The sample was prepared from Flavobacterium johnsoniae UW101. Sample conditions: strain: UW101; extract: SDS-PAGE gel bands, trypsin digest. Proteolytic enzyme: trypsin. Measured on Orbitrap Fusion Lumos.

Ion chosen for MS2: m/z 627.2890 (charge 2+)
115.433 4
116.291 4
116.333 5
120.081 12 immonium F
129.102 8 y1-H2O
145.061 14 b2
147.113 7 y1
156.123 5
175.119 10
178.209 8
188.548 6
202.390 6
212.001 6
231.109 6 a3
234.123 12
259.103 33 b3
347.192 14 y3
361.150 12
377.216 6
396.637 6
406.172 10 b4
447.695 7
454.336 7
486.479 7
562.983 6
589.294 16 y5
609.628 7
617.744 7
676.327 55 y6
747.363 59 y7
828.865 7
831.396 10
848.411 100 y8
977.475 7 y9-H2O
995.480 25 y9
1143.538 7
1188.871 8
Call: SGNFTASNQGE[Methyl]K, probability 90%
Mods: methylation on E11 | Elemental formula: C51H80N16O21 | Mass error: -3.9 ppm | Explained intensity: 69% | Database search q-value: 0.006 | Protein match: Carbohydrate binding module family 6 protein (Fjoh_3324, A5FEN6) | Location: 526-537 | Taxon: Flavobacterium johnsoniae | Neutral mass: 1252.563 Da | Residues whose order the peaks leave open: S1-G2, N8-Q9, G10-E11